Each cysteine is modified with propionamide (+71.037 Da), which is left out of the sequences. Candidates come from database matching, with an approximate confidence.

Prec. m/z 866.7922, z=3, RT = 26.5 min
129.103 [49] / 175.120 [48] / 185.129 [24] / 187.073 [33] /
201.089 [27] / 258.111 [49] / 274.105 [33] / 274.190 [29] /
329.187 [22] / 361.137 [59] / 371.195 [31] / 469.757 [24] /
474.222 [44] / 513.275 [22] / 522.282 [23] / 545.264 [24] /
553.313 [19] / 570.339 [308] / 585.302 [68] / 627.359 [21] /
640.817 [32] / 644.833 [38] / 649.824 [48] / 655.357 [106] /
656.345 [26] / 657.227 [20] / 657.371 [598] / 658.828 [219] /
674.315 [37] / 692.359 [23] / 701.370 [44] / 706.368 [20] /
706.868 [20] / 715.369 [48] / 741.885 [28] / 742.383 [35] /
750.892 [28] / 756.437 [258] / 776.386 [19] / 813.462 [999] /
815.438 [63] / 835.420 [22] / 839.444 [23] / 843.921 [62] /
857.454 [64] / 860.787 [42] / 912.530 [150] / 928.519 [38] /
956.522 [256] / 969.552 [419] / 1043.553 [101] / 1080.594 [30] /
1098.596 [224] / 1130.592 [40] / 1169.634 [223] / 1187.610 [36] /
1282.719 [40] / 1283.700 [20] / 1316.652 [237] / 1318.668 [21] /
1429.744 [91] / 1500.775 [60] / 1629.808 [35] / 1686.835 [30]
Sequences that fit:
1. LDRNGVTTVSSGEIAEGVGVSPAQVR | 99%
Modified residues: none | Molecular formula: C108H184N34O40 | Theoretical neutral mass: 2597.3409 Da | Precursor mass error: +5.3 ppm | Share of listed intensity explained: 92% | Bond coverage: 17 of 25 | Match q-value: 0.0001 | Observed mass: 2597.355 Da
Labelled peaks:
129.103 [49] (?) / 175.120 [48] (y1) / 185.129 [24] (internal IA) / 187.073 [33] (internal GE) /
201.089 [27] (internal AE) / 258.111 [49] (internal AEG) / 274.105 [33] (internal SGE) / 274.190 [29] (y2) /
329.187 [22] (y6++) / 361.137 [59] (internal SSGE) / 371.195 [31] (internal GEIA) / 469.757 [24] (b9-H2O++) /
474.222 [44] (?) / 513.275 [22] (b10-H2O++) / 522.282 [23] (b10++) / 545.264 [24] (?) /
553.313 [19] (y5-NH3) / 570.339 [308] (y5) / 585.302 [68] (b12-H2O++) / 627.359 [21] (a6) /
640.817 [32] (?) / 644.833 [38] (?) / 649.824 [48] (b13-H2O++) / 655.357 [106] (b6) /
656.345 [26] (?) / 657.227 [20] (?) / 657.371 [598] (y6) / 658.828 [219] (b13++) /
674.315 [37] (?) / 692.359 [23] (?) / 701.370 [44] (?) / 706.368 [20] (b14-H2O++) /
706.868 [20] (b14-H2O++ iso1) / 715.369 [48] (b14++) / 741.885 [28] (b15-H2O++) / 742.383 [35] (b15-NH3++) /
750.892 [28] (b15++) / 756.437 [258] (y7) / 776.386 [19] (?) / 813.462 [999] (y8) /
815.438 [63] (?) / 835.420 [22] (?) / 839.444 [23] (b8-H2O) / 843.921 [62] (b17++) /
857.454 [64] (b8) / 860.787 [42] (parent-H2O+++) / 912.530 [150] (y9) / 928.519 [38] (a9) /
956.522 [256] (b9) / 969.552 [419] (y10) / 1043.553 [101] (b10) / 1080.594 [30] (y11-H2O) /
1098.596 [224] (y11) / 1130.592 [40] (b11) / 1169.634 [223] (y12) / 1187.610 [36] (b12) /
1282.719 [40] (y13) / 1283.700 [20] (?) / 1316.652 [237] (b13) / 1318.668 [21] (?) /
1429.744 [91] (b14) / 1500.775 [60] (b15) / 1629.808 [35] (b16) / 1686.835 [30] (b17)

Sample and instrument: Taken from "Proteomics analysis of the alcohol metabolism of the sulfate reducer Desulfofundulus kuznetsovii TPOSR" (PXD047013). Biological source: Desulfofundulus sp. TPOSR. Sample details: strain: TPOSR (DSM 110707); genome: GCF_011393055.1; material: cells; treatment: lactate (20 mM) as electron donor; time: mid-exponential phase. For digestion, trypsin was used. The mass spectrometer used was Orbitrap Exploris 480, with HCD as the fragmentation method.